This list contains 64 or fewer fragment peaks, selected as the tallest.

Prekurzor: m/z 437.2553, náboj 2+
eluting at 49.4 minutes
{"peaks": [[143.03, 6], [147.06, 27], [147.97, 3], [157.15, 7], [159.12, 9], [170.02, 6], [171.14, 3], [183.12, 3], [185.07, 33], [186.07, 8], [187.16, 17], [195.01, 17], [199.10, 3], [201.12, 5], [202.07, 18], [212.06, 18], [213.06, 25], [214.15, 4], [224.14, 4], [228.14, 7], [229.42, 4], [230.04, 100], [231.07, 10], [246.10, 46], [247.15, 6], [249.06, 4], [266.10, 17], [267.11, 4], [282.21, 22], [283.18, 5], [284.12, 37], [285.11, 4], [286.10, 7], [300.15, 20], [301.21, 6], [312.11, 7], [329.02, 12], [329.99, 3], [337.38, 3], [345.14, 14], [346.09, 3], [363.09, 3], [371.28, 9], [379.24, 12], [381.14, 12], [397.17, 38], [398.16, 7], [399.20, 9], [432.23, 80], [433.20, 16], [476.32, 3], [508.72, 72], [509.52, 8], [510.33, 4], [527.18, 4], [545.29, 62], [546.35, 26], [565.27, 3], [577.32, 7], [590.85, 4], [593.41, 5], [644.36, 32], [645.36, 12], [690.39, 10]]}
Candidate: DNVISVVK (firm)
Mods: none
Formula: C38H68N10O13
Monoisotopic mass: 872.4967 Da
Mass error: -0.8 ppm
Matched intensity: 51%
Bond coverage: 6 of 7
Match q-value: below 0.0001
Source protein: Copper amine oxidase-like N-terminal domain-containing protein (HMPREF0389_01489, D6GTQ0)
Protein's organism: Filifactor alocis
Observed mass: 872.496 Da
Assigned peaks: {"147.06": "y1", "202.07": "a2", "212.06": "b2-H2O", "213.06": "b2-NH3", "228.14": "y2-H2O", "230.04": "b2", "246.10": "y2", "312.11": "b3-NH3", "329.02": "b3", "345.14": "y3", "432.23": "y4", "433.20": "y4 iso1", "545.29": "y5", "546.35": "y5 iso1", "644.36": "y6", "645.36": "y6 iso1"}

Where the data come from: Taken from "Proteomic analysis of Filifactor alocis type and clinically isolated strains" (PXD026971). Source organism: Filifactor alocis. Digestion protease: trypsin. MS/MS on Orbitrap Fusion, fragmentation by HCD. Fragment m/z values are accurate only to about 0.5.